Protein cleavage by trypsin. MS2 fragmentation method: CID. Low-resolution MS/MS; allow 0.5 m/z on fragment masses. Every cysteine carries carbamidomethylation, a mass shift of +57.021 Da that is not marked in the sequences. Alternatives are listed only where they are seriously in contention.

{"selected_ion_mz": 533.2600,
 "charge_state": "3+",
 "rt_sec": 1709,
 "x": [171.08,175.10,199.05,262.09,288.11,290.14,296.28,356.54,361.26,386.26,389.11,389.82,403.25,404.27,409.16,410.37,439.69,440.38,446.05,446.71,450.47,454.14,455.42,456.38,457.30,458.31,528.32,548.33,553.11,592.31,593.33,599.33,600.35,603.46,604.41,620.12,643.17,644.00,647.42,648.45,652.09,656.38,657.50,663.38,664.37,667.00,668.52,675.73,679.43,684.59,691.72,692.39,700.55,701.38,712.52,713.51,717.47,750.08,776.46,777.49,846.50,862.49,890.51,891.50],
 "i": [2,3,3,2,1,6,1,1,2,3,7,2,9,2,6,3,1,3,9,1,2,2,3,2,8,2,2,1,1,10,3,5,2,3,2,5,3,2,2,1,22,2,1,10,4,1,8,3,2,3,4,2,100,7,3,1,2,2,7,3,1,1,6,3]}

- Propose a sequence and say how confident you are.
  TPPPTSSNHGM[+15.9949]QSLK (firm, 98%)

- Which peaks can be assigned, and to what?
  603.46 → y11^2
652.09 → y12^2
700.55 → y13^2
199.05 → b2
668.52 → b7

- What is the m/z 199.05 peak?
  The peak at m/z 199.05 is assigned to b2, which represents the first 2 residues (TP), charge 1+.

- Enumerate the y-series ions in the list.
  y11, y12 and y13.